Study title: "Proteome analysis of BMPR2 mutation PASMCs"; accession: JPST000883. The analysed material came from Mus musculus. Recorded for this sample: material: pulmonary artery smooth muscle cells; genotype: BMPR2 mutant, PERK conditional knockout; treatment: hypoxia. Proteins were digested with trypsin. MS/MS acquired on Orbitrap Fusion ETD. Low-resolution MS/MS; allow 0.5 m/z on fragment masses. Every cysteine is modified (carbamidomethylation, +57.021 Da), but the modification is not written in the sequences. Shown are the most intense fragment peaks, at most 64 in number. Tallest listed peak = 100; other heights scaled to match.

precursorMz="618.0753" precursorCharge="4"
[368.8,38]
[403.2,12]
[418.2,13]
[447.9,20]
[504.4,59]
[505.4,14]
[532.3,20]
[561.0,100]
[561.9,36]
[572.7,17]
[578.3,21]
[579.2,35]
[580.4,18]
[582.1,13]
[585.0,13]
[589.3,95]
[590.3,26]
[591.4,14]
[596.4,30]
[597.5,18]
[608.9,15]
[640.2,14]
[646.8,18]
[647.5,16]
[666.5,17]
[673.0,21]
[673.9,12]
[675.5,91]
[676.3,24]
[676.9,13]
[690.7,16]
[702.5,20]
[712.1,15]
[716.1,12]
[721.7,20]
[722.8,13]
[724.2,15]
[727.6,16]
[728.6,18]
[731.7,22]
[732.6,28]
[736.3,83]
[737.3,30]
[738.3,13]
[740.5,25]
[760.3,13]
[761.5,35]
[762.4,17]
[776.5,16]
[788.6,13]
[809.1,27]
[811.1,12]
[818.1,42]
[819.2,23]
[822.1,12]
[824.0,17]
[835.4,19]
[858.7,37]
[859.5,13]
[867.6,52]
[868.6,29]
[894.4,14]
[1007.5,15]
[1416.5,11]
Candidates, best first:
1) GHMLADVVAIIGTQDIVFGEIDR: 99%
Modified residues: none
Backbone bonds with an ion: 13 of 22
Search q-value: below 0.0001
Source protein: NADH dehydrogenase [ubiquinone] iron-sulfur protein 2, mitochondrial (Ndufs2, Q91WD5)
Precursor neutral mass: 2468.272 Da
Stretches of unproven order: G1-V7, Q14-D15, I21-R23
Peak labels:
b(11)^2+	561.0
y(5)	589.3
y(12)^2+	675.5
y(6)	736.3
b(10)^2+	504.4
b(17)^2+	867.6
b(16)^2+	818.1
y(6)^2+	368.8
b(17)-18^2+	858.7
b(15)^2+	761.5
y(10)^2+	596.4
y(6) iso1	737.3
b(16)-18^2+	809.1
y(5) iso1	590.3
y(13)^2+	731.7
b(9)^2+	447.9
y(4)	532.3
y(7)	835.4
y(11)^2+	646.8
y(15)^2+	824.0
b(7)	724.2
b(10)	1007.5
b(13)^2+	640.2
b(9)	894.4
y(14)^2+	788.6
y(7)^2+	418.2
y(3)	403.2